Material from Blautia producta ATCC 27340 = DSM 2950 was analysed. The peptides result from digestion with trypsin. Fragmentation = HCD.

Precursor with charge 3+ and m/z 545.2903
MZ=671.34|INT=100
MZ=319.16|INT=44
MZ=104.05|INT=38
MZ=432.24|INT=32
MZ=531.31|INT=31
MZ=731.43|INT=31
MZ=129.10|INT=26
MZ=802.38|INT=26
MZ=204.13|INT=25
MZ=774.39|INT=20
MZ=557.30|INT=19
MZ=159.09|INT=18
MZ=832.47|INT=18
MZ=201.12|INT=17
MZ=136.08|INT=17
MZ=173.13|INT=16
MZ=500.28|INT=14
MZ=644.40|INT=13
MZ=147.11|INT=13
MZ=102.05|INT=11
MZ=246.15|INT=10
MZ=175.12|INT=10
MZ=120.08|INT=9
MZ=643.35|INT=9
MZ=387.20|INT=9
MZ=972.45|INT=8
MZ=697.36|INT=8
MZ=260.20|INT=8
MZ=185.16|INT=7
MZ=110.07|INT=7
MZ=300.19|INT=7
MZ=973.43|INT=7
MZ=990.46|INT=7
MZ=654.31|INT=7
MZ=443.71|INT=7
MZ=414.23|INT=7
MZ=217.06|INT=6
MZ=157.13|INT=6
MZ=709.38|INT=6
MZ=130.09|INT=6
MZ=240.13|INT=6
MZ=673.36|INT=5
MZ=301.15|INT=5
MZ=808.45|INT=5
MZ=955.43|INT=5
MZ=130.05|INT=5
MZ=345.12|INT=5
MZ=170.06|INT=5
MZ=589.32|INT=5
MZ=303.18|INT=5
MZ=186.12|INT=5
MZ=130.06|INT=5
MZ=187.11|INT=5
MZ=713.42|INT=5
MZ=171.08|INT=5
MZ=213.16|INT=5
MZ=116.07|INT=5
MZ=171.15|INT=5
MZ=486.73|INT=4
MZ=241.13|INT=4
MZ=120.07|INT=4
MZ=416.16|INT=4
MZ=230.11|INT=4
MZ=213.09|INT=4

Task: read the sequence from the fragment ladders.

The precursor has m/z 545.2903 and charge 3+, which gives a neutral mass of 1632.849 Da.

y ions in order from the C-terminus, measured from water plus a proton (19.018):
y1 147.11: +128.09 = K
y2 204.13: +57.02 = G
y3 319.16: +115.03 = a gap consistent with D
y4 432.24: +113.08 = L/I
y5 531.31: +99.07 = V
y6 644.40: +113.09 = L/I
y7 731.43: +87.03 = S
y8 832.47: +101.04 = T
Taking the last y ion from MH+ leaves 801.39 = unidentified residues

b ladder as read from the N-terminus, with a proton (1.007) as the base:
b ion 387.20: +386.19 = unidentified residues
b ion 500.28: +113.08 = L/I
b ion 557.30: +57.02 = G
b ion 671.34: +114.04 = N
b ion 802.38: +131.04 = M
b ion 990.46: +188.08 = possibly G + M, or S + T

From these steps alone: [386.19 Da]LGNMTSLVL[115.03 Da]GK. L = Leu or Ile.

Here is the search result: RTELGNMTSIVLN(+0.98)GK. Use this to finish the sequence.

RTE weighs 386.191, for the gap of 386.19.
N(+0.98) weighs 115.027, for the gap of 115.03.
Calculated mass 1632.851 Da; observed 1632.849 Da.

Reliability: secure, 99%
Peak annotations:
671.34  b6
319.16  y3
104.05  Imm-M
432.24  y4
531.31  y5
731.43  y7
129.10  y1-H2O
802.38  b7
204.13  y2
774.39  a7
557.30  b5
832.47  y8
201.12  int. SI
173.13  int. SI-CO
500.28  b4
644.40  y6
147.11  y1
102.05  Imm-E
643.35  a6
387.20  b3
972.45  b9-H2O
185.16  int. IV-CO
300.19  int. SIV
973.43  b9-NH3
990.46  b9
443.71  b8-NH3^2
130.09  y1-NH3
301.15  y3-H2O
186.12  y2-H2O
187.11  y2-NH3
713.42  y7-H2O
213.16  int. IV
486.73  b9-H2O^2